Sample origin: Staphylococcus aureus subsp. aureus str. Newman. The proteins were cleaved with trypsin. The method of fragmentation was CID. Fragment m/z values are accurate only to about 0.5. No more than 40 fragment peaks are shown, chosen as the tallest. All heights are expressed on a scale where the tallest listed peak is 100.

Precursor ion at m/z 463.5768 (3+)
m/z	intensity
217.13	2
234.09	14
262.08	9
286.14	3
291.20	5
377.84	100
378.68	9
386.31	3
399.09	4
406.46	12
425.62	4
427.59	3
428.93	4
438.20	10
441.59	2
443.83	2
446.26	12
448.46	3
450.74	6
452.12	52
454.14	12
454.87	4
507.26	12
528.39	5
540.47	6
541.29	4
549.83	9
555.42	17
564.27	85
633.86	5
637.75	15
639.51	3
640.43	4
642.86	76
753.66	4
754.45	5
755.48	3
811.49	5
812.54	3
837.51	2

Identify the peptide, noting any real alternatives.
NFNIEDHIDK[Label:13C(6)15N(2)]K[Label:13C(6)15N(2)]
Confidence: 0.99

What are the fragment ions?
| m/z | ion |
|---|---|
| 234.09 | a2 |
| 262.08 | b2 |
| 291.20 | y2 |
| 386.31 | y6++ |
| 406.46 | y3 or b10-H2O+++ |
| 450.74 | y7++ |
| 507.26 | y8++ |
| 549.83 | b9++ |
| 555.42 | y9-H2O++ |
| 564.27 | y9++ |
| 637.75 | y10++ |

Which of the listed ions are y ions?
y2, y6, y7, y8, y9 and y10.

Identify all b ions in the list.
b2 and b9.

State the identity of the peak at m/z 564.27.
The signal at m/z 564.27 corresponds to y9++, namely the last 9 residues (NIEDHIDKK), charge 2+.